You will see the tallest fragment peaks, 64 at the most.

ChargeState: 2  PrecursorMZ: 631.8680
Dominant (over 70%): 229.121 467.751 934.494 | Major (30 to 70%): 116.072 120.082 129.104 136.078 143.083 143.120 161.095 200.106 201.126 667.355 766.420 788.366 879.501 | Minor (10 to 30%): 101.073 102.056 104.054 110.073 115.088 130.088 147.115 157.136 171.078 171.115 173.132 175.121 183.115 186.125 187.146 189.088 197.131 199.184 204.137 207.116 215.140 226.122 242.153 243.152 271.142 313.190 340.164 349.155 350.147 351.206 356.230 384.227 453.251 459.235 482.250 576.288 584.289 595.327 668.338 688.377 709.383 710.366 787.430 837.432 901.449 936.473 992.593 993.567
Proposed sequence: AAGALLVYDITR, probability 99%
Modified residues: none
Backbone bonds with an ion: 7 of 11
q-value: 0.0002
Measured neutral mass: 1261.721 Da
Cleavage: one end was not made by the enzyme
Residues the ladder does not order: Y8-T11
Peak identities:
  115.088 a2
  136.078 immonium Y
  143.083 b2
  175.121 y1
  200.106 b3
  271.142 b4
  384.227 b5
  667.355 y5
  766.420 y6
  879.501 y7
  992.593 y8

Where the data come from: Species of origin: Homo sapiens. Recorded for this sample: strain: HK-2; material: cells. Protease for the digest: trypsin. Instrument used: Q Exactive. Fragmentation used: HCD.